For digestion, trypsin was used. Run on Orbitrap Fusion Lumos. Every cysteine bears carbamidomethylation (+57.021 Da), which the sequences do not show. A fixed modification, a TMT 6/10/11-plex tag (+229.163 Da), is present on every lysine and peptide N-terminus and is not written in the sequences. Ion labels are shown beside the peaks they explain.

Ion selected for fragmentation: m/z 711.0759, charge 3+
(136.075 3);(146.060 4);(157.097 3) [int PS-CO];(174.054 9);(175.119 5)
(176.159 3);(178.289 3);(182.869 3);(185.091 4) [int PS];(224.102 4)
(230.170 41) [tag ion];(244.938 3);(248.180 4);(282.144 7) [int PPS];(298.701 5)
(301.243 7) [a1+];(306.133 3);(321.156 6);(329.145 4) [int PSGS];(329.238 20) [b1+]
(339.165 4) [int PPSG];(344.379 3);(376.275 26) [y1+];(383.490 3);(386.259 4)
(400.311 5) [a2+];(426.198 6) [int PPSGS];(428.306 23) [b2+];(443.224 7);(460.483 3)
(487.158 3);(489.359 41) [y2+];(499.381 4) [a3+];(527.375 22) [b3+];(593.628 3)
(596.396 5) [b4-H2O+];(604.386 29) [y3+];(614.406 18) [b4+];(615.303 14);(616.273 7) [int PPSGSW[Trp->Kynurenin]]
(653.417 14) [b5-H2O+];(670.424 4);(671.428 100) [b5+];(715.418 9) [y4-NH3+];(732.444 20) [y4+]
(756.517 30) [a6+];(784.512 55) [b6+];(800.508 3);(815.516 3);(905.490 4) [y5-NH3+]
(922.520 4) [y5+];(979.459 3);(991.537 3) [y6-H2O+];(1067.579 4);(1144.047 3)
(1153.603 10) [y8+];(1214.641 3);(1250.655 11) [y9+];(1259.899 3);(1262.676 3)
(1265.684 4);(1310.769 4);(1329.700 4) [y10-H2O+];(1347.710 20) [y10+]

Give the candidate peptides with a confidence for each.
VVVSGLPPSGSW[Trp->Kynurenin]QDLK 90%

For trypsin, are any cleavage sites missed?
There are none.

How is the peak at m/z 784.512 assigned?
m/z 784.512 is labelled b6+, which refers to the first 6 residues (VVVSGL), charge 1+.

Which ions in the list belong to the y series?
y1, y2, y3, y4, y5, y8, y9 and y10.